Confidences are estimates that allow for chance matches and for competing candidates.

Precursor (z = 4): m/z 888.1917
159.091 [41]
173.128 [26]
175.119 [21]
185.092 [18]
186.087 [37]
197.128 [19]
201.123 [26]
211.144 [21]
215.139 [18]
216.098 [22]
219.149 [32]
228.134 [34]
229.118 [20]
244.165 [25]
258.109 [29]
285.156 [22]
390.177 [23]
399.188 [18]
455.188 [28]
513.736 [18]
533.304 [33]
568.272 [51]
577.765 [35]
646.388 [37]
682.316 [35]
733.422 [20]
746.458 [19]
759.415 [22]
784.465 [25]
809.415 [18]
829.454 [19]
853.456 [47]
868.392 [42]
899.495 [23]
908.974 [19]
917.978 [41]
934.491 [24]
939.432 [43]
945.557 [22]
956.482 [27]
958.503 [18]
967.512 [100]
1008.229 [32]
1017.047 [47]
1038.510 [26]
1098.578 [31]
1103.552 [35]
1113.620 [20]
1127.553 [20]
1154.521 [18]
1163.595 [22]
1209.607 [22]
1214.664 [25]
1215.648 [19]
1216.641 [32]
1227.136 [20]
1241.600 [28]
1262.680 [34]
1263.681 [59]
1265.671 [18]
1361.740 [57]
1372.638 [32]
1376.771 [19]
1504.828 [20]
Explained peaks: 784.47 (y7+), 899.50 (y8+), 1113.62 (y10+), 1214.66 (y11+), 1361.74 (y12+), 759.42 (y14++), 853.46 (y16++), 917.98 (y17++), 967.51 (y18++), 1017.05 (y19++), 1098.58 (y20++), 1227.14 (y23++), 455.19 (b4+), 568.27 (b5+), 682.32 (b6+), 868.39 (b7+), 939.43 (b8+), 1154.52 (b11+), 908.97 (y17-H2O++), 958.50 (y18-H2O++), 186.09 (internal-AN), 197.13 (internal-TI-H2O), 201.12 (internal-VE-CO), 215.14 (internal-TI), 216.10 (internal-SAG), 228.13 (internal-NI), 229.12 (internal-VE), 258.11 (internal-GAE), 159.09 (Imm-W)
Leading candidate: (+57.02)-DPANINWASAGAEYVVESTGVFTTIDKASTHLK
ID confidence: moderate
Lower-ranked matches: none in contention

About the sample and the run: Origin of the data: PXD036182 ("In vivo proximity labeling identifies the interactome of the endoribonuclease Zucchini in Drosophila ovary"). Organism: Drosophila melanogaster. Sample details: material: ovary; genotype: transgenic Zucchini-TurboID; treatment: bait: Zucchini-TurboID; extract: streptavidin-enriched biotinylated peptides. The proteins had been digested by trypsin. Fragment spectra were generated by HCD and measured on Orbitrap Eclipse.